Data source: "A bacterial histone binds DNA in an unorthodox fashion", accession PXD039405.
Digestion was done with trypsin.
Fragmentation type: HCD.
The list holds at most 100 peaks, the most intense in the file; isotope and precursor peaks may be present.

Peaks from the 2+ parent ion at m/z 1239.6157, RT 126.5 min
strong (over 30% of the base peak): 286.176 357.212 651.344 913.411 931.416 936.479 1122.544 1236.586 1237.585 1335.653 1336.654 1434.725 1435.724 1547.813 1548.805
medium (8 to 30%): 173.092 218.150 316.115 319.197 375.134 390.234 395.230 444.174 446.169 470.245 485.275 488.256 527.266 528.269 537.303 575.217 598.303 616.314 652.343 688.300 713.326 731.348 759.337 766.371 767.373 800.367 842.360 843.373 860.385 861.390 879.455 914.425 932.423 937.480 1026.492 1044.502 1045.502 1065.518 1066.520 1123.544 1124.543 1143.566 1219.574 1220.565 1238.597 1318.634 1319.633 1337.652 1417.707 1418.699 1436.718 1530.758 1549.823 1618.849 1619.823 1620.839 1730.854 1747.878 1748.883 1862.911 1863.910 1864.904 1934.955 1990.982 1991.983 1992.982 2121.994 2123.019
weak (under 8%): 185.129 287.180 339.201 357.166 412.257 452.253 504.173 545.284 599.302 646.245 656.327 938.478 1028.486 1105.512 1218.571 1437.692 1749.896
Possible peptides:
* TALAMGADEAIVVNGEGLDNFATAK (confidence 99%)
Chemical formula: C106H172N28O38S
Mass error: +2.4 ppm
Intensity explained: 86%
Bond coverage: 21 of 24
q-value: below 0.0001
Precursor neutral mass: 2477.217 Da
Order not fixed by the main ion series: T1-A2, G6-A7, A24-K25
Assigned peaks: 173.092 b2; 185.129 int(AL); 218.150 y2; 286.176 b3; 287.180 b3 isotope; 316.115 int(ADE); 319.197 y3; 339.201 b4-H2O; 357.212 b4; 375.134 int(MGAD); 390.234 y4; 470.245 b5-H2O; 488.256 b5; 527.266 b6-H2O; 537.303 y5; 598.303 b7-H2O; 599.302 b7-H2O isotope; 616.314 b7; 651.344 y6; 652.343 y6 isotope; 713.326 b8-H2O; 731.348 b8; 766.371 y7; 767.373 y7 isotope; 842.360 b9-H2O; 860.385 b9; 861.390 b9 isotope; 879.455 y8; 913.411 b10-H2O; 931.416 b10; 932.423 b10 isotope; 936.479 y9; 937.480 y9 isotope; 938.478 y9 2nd isotope; 1026.492 b11-H2O; 1044.502 b11; 1045.502 b11 isotope; 1065.518 y10; 1066.520 y10 isotope; 1105.512 y11-NH3; 1122.544 y11; 1123.544 y11 isotope; 1124.543 y11 2nd isotope; 1143.566 b12; 1218.571 y12-H2O; 1236.586 y12; 1237.585 y12 isotope; 1238.597 y12 2nd isotope; 1318.634 y13-NH3; 1319.633 y13-NH3 isotope; 1335.653 y13; 1336.654 y13 isotope; 1337.652 y13 2nd isotope; 1417.707 y14-NH3; 1418.699 y14-NH3 isotope; 1434.725 y14; 1435.724 y14 isotope; 1436.718 y14 2nd isotope; 1547.813 y15; 1548.805 y15 isotope; 1618.849 y16; 1730.854 y17-NH3; 1747.878 y17; 1748.883 y17 isotope; 1749.896 y17 2nd isotope; 1862.911 y18; 1863.910 y18 isotope; 1864.904 y18 2nd isotope; 1990.982 y20; 1991.983 y20 isotope; 1992.982 y20 2nd isotope; 2121.994 y21